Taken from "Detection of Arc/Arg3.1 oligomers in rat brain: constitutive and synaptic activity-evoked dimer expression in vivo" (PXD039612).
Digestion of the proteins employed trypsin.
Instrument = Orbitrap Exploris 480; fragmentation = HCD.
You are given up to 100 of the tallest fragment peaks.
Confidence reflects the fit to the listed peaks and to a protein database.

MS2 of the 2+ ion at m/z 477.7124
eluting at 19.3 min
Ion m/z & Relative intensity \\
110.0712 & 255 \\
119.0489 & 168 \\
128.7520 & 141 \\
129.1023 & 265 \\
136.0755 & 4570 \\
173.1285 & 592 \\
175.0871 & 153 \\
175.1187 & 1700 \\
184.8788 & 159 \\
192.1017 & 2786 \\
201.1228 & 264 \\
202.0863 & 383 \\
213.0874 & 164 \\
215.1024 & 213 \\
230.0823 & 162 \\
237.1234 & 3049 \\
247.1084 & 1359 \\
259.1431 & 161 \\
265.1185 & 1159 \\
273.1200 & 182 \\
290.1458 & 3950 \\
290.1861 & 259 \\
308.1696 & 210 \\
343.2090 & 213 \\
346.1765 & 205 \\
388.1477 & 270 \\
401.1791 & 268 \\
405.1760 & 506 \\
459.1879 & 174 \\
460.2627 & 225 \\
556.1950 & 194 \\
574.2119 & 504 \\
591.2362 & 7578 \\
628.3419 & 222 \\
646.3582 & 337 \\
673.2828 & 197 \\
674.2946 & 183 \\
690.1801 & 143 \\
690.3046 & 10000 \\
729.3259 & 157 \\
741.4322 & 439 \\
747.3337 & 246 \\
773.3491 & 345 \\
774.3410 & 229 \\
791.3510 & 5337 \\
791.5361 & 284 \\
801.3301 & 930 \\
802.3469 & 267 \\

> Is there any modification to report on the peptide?
No, none.

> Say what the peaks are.
imm(Y)	136.0755
internal TV-CO	173.1285
y1	175.1187
internal TV	201.1228
internal VD	215.1024
a2	237.1234
b2-H2O	247.1084
b2	265.1185
y2-NH3	273.1200
y2	290.1458
b3-H2O	346.1765
y3-NH3	388.1477
y3	405.1760
y4-NH3	459.1879
y5-NH3	574.2119
y5	591.2362
y6-NH3	673.2828
y6	690.3046
y7-H2O	773.3491
y7	791.3510

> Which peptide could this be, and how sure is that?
{"YTVDADDR": "99%"}

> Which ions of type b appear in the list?
b2.